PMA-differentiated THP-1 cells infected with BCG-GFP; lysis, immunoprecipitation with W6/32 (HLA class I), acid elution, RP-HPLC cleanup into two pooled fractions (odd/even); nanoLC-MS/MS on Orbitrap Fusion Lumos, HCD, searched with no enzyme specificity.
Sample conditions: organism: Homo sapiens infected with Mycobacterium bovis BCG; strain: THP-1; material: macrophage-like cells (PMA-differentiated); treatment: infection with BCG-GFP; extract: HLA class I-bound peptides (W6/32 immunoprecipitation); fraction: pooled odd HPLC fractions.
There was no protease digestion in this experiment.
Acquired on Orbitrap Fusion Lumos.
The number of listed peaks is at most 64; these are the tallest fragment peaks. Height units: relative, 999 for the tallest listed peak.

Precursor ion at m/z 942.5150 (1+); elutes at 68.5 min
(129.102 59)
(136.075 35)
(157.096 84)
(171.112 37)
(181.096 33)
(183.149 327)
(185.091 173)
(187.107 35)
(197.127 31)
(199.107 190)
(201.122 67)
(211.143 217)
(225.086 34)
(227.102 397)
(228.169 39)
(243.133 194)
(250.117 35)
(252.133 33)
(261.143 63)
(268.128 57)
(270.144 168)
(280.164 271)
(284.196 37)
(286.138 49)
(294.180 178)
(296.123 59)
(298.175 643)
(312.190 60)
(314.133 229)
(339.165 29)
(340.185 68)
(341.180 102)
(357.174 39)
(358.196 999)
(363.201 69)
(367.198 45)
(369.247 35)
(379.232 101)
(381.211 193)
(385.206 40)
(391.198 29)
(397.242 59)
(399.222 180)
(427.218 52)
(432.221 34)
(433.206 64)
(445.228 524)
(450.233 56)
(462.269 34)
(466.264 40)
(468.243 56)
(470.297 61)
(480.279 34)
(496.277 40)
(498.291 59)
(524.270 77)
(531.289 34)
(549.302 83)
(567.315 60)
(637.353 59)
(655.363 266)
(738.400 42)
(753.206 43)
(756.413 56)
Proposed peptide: TPVTVSEPL
ID confidence: 0.50
Not ruled out: TPVTVSPEL, probability 0.50
Two adjacent residues could be the other way round.
Neutral mass: 941.508 Da
Fragment assignments for the leading candidate: 171.112 is a2, 199.107 is b2, 211.143 is y2-H2O, 296.123 is SEP-H2O internal, 298.175 is b3, 314.133 is SEP internal, 340.185 is y3-H2O, 358.196 is y3, 381.211 is b4-H2O, 397.242 is PVTV internal, 399.222 is b4, 427.218 is y4-H2O, 445.228 is y4, 470.297 is a5, 480.279 is b5-H2O, 498.291 is b5, 567.315 is b6-H2O